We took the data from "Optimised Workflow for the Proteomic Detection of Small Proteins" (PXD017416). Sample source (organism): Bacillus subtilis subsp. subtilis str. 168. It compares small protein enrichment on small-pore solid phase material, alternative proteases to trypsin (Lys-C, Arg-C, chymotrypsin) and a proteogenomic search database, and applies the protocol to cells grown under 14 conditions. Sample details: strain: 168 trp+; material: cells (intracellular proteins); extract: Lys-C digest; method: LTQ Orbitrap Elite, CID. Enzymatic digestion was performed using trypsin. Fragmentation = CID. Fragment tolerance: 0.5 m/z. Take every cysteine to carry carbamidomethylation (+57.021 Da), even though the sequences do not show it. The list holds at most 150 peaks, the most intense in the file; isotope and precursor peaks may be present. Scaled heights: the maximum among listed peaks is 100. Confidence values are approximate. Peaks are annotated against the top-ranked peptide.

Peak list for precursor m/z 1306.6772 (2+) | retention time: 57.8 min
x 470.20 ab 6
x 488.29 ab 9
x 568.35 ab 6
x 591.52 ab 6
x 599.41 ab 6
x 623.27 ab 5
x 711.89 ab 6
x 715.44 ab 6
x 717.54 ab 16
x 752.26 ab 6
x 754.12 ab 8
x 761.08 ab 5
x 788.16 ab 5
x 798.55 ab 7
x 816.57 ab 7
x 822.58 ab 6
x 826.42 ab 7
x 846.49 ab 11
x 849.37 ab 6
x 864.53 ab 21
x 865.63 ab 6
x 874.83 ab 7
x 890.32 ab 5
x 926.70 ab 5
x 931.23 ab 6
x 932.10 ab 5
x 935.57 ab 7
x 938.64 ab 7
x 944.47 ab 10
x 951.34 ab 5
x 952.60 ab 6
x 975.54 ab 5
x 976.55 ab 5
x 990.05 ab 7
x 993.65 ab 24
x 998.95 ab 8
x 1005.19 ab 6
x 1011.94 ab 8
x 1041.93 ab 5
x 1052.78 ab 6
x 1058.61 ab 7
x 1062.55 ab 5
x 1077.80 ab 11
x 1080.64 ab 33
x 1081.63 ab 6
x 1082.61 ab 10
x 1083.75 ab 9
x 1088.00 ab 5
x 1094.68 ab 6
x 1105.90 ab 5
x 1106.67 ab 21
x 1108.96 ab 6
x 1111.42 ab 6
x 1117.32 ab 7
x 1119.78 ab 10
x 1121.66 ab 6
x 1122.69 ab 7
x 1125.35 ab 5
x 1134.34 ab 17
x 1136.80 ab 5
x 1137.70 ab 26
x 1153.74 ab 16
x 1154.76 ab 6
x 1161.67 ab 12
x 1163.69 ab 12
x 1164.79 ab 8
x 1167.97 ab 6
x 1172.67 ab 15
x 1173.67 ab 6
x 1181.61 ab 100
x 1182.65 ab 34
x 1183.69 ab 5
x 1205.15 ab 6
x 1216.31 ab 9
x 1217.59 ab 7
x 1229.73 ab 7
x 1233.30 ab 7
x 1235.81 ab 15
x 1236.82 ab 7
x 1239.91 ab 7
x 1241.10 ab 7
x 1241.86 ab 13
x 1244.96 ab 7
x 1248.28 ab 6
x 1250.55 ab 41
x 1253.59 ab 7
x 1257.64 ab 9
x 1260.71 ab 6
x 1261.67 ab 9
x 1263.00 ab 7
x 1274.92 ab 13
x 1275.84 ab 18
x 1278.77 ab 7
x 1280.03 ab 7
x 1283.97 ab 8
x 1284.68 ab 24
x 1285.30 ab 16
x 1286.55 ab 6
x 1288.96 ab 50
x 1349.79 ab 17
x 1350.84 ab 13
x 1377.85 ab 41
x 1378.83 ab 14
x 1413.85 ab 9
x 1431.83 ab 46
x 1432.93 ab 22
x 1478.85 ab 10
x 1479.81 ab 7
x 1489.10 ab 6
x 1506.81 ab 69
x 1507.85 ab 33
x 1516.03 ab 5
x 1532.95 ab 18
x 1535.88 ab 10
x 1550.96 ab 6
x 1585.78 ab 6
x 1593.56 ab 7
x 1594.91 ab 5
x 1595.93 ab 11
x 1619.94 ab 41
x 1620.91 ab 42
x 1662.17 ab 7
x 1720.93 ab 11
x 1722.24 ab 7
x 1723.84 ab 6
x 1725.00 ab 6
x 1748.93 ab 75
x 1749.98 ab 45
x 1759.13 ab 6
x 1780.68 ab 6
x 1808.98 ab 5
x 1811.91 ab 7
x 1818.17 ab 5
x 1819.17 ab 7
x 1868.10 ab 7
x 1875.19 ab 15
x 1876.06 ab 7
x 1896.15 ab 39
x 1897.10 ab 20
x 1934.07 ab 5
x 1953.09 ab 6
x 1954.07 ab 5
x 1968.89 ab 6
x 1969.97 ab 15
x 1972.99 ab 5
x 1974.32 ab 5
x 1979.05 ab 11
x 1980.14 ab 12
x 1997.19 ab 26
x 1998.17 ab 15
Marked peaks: 488.29 = y4, 717.54 = y6 +TQ, 864.53 = y7 +F, 993.65 = y8 +E, 1106.67 = y9 +L, 1235.81 = y10 +E, 1431.83 = y12 +PV, 1532.95 = y13 +T, 1875.19 = y16 +GRE, 1134.34 = y19²⁺ +NMF, 591.52 = b5, 1080.64 = b9, 1181.61 = b10 +T, 1278.77 = b11 +P, 1377.85 = b12 +V, 1506.81 = b13 +E, 1619.94 = b14 +L, 1748.93 = b15 +E, 1896.15 = b16 +F, 1997.19 = b17 +T, 1119.78 = b19²⁺ +QI, 599.41 = y5-NH3, 846.49 = y7-H2O, 1413.85 = y12-H2O, 1062.55 = b9-H2O, 1163.69 = b10-H2O, 1260.71 = b11-H2O, 1261.67 = b11-NH3, 1979.05 = b17-H2O, 1153.74 = a10, 1349.79 = a12, 1478.85 = a13, 1720.93 = a15, 865.63 = y7 M+1, 1081.63 = b9 M+1, 1164.79 = b10-H2O M+1, 1182.65 = b10 M+1, 1236.82 = y10 M+1, 1378.83 = b12 M+1, 1432.93 = y12 M+1, 1507.85 = b13 M+1, 1620.91 = b14 M+1, 1749.98 = b15 M+1, 1876.06 = y16 M+1, 1897.10 = b16 M+1, 1980.14 = b17-H2O M+1, 1998.17 = b17 M+1
Peptide matches:
#1 VFVNMFGRETPVELEFTQIDKL [0.99]
Formula: C120H186N28O35S
Calculated monoisotopic mass: 2611.3356 Da
Precursor mass error: +1.6 ppm
Explained intensity: 55%
Cleavages seen: 14 of 21
Source protein: Transcription termination/antitermination protein NusG (nusG, Q06795)
Residues: 156-177
Measured neutral mass: 2611.340 Da
Residues the ladder does not order: V1-V3, N4-M5, G7-E9, D20-L22